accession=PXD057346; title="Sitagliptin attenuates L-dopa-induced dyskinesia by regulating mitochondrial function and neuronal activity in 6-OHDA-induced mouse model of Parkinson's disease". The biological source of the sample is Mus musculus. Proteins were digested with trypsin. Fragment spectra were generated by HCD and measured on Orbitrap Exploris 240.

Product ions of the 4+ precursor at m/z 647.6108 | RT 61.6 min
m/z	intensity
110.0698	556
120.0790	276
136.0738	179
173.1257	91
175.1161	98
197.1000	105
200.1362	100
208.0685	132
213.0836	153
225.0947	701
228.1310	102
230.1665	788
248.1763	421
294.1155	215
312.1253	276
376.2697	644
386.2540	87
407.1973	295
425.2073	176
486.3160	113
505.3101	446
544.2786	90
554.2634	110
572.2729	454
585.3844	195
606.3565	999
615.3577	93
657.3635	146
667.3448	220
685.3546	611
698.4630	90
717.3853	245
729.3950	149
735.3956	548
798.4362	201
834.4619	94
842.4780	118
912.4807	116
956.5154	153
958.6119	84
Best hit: SHSIFLINIK[TMT6plex]QENVETEK[TMT6plex]
Probability correct: 99%
Not ruled out: none found
Molecular formula: C110[13C]8H193N27[15N]2O35
Explained intensity: 86%
Cleavages seen: 12 of 17
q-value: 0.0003
Precursor neutral mass: 2586.414 Da
Order not shown by the fragments: S1-H2, I9-N13
Ion assignments: y3 (606.36); tag ion (230.17); b2 (225.09); y1 (376.27); b6 (685.35); immonium H (110.07); y4 (735.40); b5 (572.27); y2 (505.31); b4-H2O (407.20); b3 (312.13); immonium F (120.08); y4-H2O (717.39); b6-H2O (667.34); b3-H2O (294.12); b7 (798.44); internal NIK[TMT6plex] (585.38); b4 (425.21); internal K[TMT6plex]QEN (729.40); a6 (657.36); b8 (912.48); internal K[TMT6plex]Q (486.32); b5-H2O (554.26); a2 (197.10); internal IN (228.13); internal IN-CO (200.14); y5 (834.46); internal K[TMT6plex]QE (615.36); a5 (544.28); internal INIK[TMT6plex] (698.46)